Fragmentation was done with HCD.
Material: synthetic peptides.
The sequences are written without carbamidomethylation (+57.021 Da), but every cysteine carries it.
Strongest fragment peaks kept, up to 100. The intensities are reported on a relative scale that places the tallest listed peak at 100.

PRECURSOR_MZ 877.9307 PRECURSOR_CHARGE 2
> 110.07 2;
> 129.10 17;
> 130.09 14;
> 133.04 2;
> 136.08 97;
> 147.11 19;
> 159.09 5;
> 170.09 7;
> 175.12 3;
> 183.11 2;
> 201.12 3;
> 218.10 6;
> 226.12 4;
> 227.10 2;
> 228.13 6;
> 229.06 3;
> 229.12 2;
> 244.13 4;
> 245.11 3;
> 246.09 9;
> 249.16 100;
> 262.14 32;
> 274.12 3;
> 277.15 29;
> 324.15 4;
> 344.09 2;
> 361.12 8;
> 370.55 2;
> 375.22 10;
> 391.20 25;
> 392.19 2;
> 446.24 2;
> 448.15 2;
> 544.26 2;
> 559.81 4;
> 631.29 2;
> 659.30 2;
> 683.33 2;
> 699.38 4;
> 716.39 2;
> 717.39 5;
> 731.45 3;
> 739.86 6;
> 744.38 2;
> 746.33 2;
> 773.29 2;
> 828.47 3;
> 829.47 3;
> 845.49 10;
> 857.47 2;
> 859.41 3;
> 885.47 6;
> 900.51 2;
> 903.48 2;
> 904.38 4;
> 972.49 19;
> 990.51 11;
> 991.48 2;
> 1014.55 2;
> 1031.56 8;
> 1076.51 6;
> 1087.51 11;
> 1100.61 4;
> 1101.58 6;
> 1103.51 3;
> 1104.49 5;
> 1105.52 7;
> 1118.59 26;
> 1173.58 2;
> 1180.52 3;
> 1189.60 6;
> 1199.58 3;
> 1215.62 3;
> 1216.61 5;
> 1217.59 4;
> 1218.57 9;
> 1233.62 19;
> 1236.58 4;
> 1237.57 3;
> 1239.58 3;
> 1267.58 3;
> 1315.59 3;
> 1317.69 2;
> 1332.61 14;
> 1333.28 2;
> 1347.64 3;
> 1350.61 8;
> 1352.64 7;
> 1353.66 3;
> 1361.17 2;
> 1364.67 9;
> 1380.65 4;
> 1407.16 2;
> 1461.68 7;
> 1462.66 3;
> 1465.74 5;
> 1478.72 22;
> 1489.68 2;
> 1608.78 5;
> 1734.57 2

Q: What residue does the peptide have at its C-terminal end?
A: Residue: lysine (K).

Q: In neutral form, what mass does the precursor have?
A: 1753.847 Da, found by subtracting 1.00728 from the m/z and multiplying the difference by 2.

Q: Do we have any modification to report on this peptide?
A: No, none to report.

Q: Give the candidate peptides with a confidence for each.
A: YINMDSWNRSLLDK
ID confidence: 99%

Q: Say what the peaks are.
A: 147.11 (y1 +K), 262.14 (y2 +D), 375.22 (y3 +L), 731.45 (y6 +RSL), 845.49 (y7 +N), 1031.56 (y8 +W), 1118.59 (y9 +S), 559.81 (y9(2+)), 1233.62 (y10 +D), 1364.67 (y11 +M), 1478.72 (y12 +N), 739.86 (y12(2+)), 277.15 (b2 +YI), 391.20 (b3 +N), 1180.52 (b9), 1267.58 (b10 +S), 1380.65 (b11 +L), 1608.78 (b13 +LD), 129.10 (y1-H2O), 130.09 (y1-NH3), 244.13 (y2-H2O), 245.11 (y2-NH3), 828.47 (y7-NH3), 1014.55 (y8-NH3), 1101.58 (y9-NH3), 1215.62 (y10-H2O), 1216.61 (y10-NH3), 1347.64 (y11-NH3), 1461.68 (y12-NH3), 249.16 (a2), 1352.64 (a11), 183.11 (internal-SL-H2O), 201.12 (internal-SL), 218.10 (internal-NM-CO), 228.13 (internal-IN), 229.12 (internal-LD), 246.09 (internal-NM), 274.12 (internal-SW), 361.12 (internal-NMD), 448.15 (internal-NMDS), 544.26 (internal-SWNR), 136.08 (imm(Y)), 159.09 (imm(W))

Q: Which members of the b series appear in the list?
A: b2, b3, b9, b10, b11 and b13.

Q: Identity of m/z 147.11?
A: m/z 147.11 represents y1, namely the last residue (K), charge 1+.